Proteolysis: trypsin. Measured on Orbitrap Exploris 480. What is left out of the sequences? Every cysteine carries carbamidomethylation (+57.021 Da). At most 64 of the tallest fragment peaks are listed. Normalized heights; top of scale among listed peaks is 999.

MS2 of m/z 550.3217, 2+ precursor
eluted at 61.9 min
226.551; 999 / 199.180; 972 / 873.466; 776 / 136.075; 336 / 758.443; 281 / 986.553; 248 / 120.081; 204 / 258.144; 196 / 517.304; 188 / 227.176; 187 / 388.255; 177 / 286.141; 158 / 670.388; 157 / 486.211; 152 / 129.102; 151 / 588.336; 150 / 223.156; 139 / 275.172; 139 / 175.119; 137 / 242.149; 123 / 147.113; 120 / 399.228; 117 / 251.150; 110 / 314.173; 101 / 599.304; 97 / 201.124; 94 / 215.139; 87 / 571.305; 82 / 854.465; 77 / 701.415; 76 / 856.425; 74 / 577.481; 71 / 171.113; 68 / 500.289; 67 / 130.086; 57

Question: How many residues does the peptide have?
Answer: The peptide has 10 residues.

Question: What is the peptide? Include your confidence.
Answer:
  ILDGLAELQK (prob. 0.99)

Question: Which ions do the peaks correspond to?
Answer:
129.102  y1-H2O
130.086  y1-NH3
147.113  y1
171.113  GL internal
199.180  a2
227.176  b2
242.149  LQ internal
258.144  y2-NH3
275.172  y2
286.141  LDG internal
314.173  LAE internal
388.255  y3
399.228  b4
517.304  y4
571.305  y5-NH3
588.336  y5
701.415  y6
758.443  y7
873.466  y8
986.553  y9

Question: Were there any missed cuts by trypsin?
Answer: No site was missed.

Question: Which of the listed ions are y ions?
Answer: y1, y2, y3, y4, y5, y6, y7, y8 and y9.

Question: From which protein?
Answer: Aldo/keto reductase (DAEQUDRAFT_748397, A0A165U794, Daedalea quercina), residues 202 to 211 (shared; other genes: 1).

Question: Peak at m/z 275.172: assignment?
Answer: Ion: y2. m/z: 275.172. Corresponds to the last 2 residues (QK), charge 1+.